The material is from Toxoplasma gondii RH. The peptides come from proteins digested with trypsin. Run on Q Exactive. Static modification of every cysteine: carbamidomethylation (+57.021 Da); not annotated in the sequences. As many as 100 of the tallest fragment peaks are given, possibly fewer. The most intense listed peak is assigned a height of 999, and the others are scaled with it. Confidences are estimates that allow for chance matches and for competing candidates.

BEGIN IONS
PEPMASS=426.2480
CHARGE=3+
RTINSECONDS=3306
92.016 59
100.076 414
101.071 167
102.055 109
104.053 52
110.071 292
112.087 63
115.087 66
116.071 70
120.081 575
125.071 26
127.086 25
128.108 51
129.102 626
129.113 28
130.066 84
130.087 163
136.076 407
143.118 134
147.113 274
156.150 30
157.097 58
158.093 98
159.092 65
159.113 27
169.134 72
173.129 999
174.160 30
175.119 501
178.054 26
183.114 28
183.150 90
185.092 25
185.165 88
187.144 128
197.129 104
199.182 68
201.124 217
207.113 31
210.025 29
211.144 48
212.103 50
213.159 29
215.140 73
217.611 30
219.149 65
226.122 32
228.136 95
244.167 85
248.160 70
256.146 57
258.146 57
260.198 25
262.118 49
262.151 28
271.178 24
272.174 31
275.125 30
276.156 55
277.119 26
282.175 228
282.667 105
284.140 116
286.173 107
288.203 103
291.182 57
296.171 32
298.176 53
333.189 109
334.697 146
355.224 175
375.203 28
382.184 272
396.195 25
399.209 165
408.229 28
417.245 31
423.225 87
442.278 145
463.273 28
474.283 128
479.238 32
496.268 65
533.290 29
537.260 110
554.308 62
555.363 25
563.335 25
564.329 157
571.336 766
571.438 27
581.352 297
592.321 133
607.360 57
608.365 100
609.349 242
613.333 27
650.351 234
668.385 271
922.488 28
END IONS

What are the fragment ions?
175.119 y(1) +R | 288.203 y(2) +I | 474.283 y(3) +W | 571.336 y(4) +P | 286.173 y(4)++ | 668.385 y(5) +P | 334.697 y(5)++ | 399.209 b(3) +QNR | 496.268 b(4) +P | 609.349 b(5) +I | 158.093 y(1)-NH3 | 271.178 y(2)-NH3 | 554.308 y(4)-NH3 | 382.184 b(3)-NH3 | 479.238 b(4)-NH3 | 592.321 b(5)-NH3 | 296.171 b(5)-H2O++ | 101.071 a(1) | 581.352 a(5) | 112.087 R-NH3 immonium | 129.113 R immonium | 159.092 W immonium

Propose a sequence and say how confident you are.
1. QNRPIPPWIR 99%

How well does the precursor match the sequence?
The theoretical value, m/z 426.2473, yields a relative error of +1.7 ppm.